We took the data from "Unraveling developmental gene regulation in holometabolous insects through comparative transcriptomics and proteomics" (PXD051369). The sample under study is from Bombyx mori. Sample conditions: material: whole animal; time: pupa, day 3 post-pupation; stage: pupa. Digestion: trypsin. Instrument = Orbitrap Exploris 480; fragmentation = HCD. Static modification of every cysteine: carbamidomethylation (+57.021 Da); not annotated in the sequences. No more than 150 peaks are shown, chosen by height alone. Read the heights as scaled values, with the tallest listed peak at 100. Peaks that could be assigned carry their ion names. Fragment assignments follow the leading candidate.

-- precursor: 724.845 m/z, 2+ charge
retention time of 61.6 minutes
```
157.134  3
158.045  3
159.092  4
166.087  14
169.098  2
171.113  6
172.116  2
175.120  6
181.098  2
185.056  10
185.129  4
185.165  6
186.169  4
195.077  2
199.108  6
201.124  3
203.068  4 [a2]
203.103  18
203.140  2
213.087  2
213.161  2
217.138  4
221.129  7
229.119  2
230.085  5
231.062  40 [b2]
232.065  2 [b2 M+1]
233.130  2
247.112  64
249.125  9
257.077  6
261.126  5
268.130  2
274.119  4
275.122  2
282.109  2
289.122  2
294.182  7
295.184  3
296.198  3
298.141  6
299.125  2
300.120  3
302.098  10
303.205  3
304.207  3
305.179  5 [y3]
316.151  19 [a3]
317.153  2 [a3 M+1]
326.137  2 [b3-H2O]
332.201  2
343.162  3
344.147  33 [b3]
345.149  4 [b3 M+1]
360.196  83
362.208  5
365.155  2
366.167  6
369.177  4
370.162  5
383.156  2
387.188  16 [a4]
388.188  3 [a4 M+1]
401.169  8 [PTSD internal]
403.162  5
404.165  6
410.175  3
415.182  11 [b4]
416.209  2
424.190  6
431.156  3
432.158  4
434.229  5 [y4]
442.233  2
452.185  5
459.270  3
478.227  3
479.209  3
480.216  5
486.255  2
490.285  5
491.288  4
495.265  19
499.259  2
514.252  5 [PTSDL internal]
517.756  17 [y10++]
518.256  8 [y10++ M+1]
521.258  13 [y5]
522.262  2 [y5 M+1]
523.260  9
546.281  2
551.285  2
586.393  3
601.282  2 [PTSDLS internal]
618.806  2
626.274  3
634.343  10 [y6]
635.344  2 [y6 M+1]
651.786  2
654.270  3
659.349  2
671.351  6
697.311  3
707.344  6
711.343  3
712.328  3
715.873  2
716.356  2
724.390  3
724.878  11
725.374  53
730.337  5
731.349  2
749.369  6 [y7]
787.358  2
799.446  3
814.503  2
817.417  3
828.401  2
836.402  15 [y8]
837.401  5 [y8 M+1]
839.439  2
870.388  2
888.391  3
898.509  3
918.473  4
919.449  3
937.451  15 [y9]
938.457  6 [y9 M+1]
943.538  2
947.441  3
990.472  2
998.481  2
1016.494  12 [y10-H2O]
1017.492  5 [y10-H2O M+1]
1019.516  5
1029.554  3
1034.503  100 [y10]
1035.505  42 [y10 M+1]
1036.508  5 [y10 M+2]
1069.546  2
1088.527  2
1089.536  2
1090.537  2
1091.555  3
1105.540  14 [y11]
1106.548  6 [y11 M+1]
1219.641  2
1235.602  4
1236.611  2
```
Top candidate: N[+0.9840]DLAPTSDLSEGTK, 0.98
Monoisotopic mass: 1447.6678 Da
Cleavages seen: 10 of 13
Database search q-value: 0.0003
Source protein: NAD(P)-binding domain-containing protein (A0A8R2R8H8)
Location: 77-90
Organism: Bombyx mori
Residues whose order the peaks leave open: N1-D2, G12-K14